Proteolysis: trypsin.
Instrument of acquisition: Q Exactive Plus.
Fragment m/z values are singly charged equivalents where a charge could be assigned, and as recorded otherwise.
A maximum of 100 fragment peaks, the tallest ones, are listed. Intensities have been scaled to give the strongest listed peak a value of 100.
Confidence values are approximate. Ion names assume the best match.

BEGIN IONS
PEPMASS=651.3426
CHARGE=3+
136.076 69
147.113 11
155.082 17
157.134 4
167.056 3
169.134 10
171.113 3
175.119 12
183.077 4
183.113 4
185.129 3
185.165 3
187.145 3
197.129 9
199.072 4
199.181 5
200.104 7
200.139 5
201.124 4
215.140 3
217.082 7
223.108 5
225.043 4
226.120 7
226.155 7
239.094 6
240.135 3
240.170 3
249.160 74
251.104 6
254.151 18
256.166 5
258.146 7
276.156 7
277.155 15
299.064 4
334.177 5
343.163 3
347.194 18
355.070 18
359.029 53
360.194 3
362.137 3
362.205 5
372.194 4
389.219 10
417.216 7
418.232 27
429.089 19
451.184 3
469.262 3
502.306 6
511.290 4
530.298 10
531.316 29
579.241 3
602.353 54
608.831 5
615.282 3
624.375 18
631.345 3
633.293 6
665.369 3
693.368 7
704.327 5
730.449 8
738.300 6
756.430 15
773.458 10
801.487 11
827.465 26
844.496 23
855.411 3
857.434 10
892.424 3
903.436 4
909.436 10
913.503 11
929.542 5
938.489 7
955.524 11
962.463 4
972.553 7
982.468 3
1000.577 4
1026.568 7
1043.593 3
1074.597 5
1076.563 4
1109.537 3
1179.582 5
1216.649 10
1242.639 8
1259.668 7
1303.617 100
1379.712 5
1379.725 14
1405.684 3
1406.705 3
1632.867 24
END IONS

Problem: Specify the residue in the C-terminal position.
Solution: Lysine [K].

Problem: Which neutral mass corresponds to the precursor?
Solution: Neutral mass = 3 × (m/z − 1.00728) = 1951.006 Da.

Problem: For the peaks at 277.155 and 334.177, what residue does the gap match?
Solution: The two peaks differ by 57.022; this matches glycine (G), residue mass 57.021.

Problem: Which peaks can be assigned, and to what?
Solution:
147.113 y1 +K
276.156 y2 +E
347.194 y3 +A
418.232 y4 +A
531.316 y5 +L
602.353 y6 +A
773.458 y7 +K[Carbamyl]
844.496 y8 +A
972.553 y9 +Q
1043.593 y10 +A
1259.668 y12 +SE
277.155 b2 +YI
334.177 b3 +G
530.298 b5 +PV
693.368 b6 +Y
909.436 b8 +SE
1179.582 b11 +AQA
258.146 y2-H2O
756.430 y7-NH3
827.465 y8-NH3
955.524 y9-NH3
1026.568 y10-NH3
1242.639 y12-NH3
1405.684 y13-NH3
962.463 b9-H2O
249.160 a2
502.306 a5
665.369 a6
155.082 int. GP
157.134 int. AL-CO
169.134 int. PV-CO
171.113 int. IG
185.129 int. AL
197.129 int. PV
199.072 int. SE-H2O
200.104 int. AQ
217.082 int. SE
223.108 int. YS-CO
251.104 int. YS
254.151 int. GPV
256.166 int. ALA
360.194 int. PVY
417.216 int. GPVY
451.184 int. YSEA
136.076 immonium Y

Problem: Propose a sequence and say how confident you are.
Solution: YIGPVYSEAQAK[Carbamyl]ALAAEK
Conf.: fairly confident

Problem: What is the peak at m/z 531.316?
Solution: The ion observed at m/z 531.316 is y5. It represents the last 5 residues (LAAEK), charge 1+.

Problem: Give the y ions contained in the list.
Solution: y1, y2, y3, y4, y5, y6, y7, y8, y9, y10 and y12.